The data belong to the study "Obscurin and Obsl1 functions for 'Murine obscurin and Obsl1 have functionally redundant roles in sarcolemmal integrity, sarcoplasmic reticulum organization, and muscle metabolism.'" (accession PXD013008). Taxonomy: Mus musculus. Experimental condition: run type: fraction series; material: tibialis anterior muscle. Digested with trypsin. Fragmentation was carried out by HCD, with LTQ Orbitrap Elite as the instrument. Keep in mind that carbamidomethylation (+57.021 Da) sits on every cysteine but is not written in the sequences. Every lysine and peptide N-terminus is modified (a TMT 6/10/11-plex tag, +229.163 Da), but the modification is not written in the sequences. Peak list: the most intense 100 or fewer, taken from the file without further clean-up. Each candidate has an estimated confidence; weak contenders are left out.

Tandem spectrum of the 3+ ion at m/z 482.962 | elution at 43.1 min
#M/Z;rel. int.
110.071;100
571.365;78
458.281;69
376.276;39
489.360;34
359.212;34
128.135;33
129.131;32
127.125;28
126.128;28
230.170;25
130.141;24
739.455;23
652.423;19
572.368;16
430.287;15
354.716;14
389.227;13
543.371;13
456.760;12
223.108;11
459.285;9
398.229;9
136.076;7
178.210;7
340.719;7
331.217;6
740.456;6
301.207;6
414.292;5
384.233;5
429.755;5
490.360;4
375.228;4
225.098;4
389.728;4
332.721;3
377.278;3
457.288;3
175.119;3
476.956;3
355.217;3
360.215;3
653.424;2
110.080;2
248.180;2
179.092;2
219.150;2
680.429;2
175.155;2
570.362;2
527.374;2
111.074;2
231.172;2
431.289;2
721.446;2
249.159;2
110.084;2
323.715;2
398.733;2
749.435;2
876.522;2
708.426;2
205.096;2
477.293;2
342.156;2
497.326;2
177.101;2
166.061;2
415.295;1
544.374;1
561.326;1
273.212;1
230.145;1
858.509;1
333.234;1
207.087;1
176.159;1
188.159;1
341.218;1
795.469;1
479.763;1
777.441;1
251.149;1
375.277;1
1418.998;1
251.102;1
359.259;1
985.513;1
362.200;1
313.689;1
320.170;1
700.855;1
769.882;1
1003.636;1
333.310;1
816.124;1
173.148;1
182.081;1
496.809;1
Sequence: EVLHSYLK (prob. 99%)
Mods: only the fixed ones; Elemental formula: C62[13C]8H113N13[15N]2O17; Share of listed intensity explained: 87%; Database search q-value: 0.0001; From protein: Mitochondrial-processing peptidase subunit alpha (Pmpca, Q9DC61); Protein's organism: Mus musculus
Marked peaks:
immonium H	110.071
immonium H iso1	111.074
reporter ion	126.128
reporter ion	127.125
reporter ion	128.135
reporter ion	129.131
reporter ion	130.141
immonium Y	136.076
internal HS-H2O	207.087
internal SY-CO	223.108
internal HS	225.098
tag ion	230.170
tag ion iso1	231.172
internal SY	251.102
internal LH	251.149
a1	331.217
b4 2+	354.716
b4 2+ iso1	355.217
b1	359.212
b1 iso1	360.215
y1	376.276
y1 iso1	377.278
b5-H2O 2+	389.227
b5-H2O 2+ iso1	389.728
b5 2+	398.229
b5 2+ iso1	398.733
y5-H2O 2+	429.755
a2	430.287
a2 iso1	431.289
b2	458.281
b2 iso1	459.285
prec-H2O 3+	476.956
prec-H2O 3+ iso1	477.293
b6 2+	479.763
y2	489.360
y2 iso1	490.360
a3	543.371
a3 iso1	544.374
b3	571.365
b3 iso1	572.368
y3	652.423
y3 iso1	653.424
a4	680.429
b4	708.426
y4-H2O	721.446
y4	739.455
y4 iso1	740.456
b5-H2O	777.441
y5-H2O	858.509
y5	876.522